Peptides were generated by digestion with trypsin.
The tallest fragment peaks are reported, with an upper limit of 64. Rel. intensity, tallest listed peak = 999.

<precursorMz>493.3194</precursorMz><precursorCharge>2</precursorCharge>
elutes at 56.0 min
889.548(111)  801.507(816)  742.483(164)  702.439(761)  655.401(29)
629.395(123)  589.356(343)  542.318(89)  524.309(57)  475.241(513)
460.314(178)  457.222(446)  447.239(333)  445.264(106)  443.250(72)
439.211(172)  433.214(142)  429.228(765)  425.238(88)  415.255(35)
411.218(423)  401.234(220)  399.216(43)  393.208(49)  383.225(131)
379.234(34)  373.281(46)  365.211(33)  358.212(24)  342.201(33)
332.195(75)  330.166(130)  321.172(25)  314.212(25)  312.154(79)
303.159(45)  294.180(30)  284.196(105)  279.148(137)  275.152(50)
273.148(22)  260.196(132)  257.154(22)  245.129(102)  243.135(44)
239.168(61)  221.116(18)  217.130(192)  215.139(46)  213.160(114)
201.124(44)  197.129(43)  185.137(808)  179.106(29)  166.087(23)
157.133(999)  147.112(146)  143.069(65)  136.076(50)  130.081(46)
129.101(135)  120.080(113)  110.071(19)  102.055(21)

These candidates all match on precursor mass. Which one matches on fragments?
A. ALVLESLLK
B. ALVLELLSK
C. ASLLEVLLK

A. Compare the matched b and y ions: 8 for A, 6 for B and 3 for C.

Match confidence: near certain, 99%
Ions assigned: {"102.055": "imm(E)", "129.101": "y1-H2O", "147.112": "y1", "157.133": "a2", "260.196": "y2", "284.196": "b3", "312.154": "internal LES-H2O", "330.166": "internal LES", "342.201": "internal VLE", "373.281": "y3", "443.250": "internal LESL", "460.314": "y4", "589.356": "y5", "702.439": "y6", "801.507": "y7"}